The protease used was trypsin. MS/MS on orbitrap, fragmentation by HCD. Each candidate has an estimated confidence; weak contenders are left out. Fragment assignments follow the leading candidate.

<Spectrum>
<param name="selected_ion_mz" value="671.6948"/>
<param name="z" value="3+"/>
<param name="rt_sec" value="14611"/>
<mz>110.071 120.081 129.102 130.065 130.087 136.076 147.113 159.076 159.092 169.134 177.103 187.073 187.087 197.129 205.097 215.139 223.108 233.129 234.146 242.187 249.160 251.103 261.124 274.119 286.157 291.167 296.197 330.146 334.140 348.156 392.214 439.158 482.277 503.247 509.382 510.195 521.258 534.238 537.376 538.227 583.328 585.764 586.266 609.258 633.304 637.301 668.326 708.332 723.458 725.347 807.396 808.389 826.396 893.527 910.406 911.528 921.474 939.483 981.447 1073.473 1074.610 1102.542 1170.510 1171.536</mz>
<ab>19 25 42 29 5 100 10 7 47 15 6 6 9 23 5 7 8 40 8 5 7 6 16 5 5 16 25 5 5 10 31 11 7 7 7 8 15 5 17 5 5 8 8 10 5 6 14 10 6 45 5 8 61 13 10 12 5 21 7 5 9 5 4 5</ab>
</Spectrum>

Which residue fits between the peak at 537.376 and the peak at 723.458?
Taking the difference yields 186.082, in agreement with tryptophan (W), residue mass 186.079.

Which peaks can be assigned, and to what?
y1 at 147.113 | y2 at 234.146 | y3 at 291.167 | y4 at 392.214 | y5 at 521.258 | y6 at 668.326 | y7 at 725.347 | y8 at 826.396 | y9 at 939.483 | y10 at 1102.542 | b2 at 242.187 | b5 at 537.376 | b6 at 723.458 | b8 at 911.528 | y1-H2O at 129.102 | y1-NH3 at 130.087 | y5-H2O at 503.247 | y8-H2O at 808.389 | y9-H2O at 921.474 | y12-NH3^2+ at 637.301 | b8-H2O at 893.527 | a5 at 509.382 | int. TG at 159.076 | int. PV-CO at 169.134 | int. GF-CO at 177.103 | int. PV at 197.129 | int. GF at 205.097 | int. LT at 215.139 | int. SY-CO at 223.108 | int. SY at 251.103 | int. VW at 286.157 | int. PVV at 296.197 | int. GFE at 334.140 | int. PVVW at 482.277 | int. WTSY at 538.227 | int. PVVWT at 583.328 | imm(F) at 120.081 | imm(Y) at 136.076 | imm(W) at 159.092

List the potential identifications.
KLPVVWTSYLTGFETGSK
P(correct): 0.99
Alternative assignments: none in contention

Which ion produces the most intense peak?
m/z 136.076 corresponds to imm(Y), i.e. the immonium ion of tyrosine.

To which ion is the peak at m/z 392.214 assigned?
Peak at m/z 392.214, assigned y4: the last 4 residues (TGSK), charge 1+.